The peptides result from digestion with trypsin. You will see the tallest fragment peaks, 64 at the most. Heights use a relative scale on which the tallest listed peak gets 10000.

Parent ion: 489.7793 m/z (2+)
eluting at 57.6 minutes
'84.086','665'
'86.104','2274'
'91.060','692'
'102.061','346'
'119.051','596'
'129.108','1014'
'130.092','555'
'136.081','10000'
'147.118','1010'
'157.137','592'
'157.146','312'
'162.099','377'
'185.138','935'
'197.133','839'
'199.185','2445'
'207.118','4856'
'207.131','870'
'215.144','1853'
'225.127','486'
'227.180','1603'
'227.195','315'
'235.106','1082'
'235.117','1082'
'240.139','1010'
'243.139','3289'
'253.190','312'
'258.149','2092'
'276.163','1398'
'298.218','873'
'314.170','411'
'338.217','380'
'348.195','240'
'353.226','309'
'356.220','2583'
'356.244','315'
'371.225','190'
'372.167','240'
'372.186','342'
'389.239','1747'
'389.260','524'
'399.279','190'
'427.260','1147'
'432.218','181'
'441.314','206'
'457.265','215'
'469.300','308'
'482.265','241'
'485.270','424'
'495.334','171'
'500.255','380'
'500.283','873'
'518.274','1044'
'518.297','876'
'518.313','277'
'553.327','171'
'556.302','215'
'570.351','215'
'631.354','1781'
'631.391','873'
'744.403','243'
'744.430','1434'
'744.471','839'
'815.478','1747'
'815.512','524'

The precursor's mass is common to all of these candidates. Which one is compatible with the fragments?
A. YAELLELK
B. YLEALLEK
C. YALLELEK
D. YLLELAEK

Best fit: C

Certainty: confident, 99%
Fragment ions:
a(1)	136.081
y(1)	147.118
a(2)	207.118
b(2)	235.106
y(2)-H2O	258.149
y(2)	276.163
b(3)	348.195
int(LLE)	356.220
y(3)-H2O	371.225
int(ELE)	372.167
y(3)	389.239
int(LLEL)	469.300
y(4)-H2O	500.283
y(4)	518.274
y(5)	631.354
y(6)	744.430
y(7)	815.478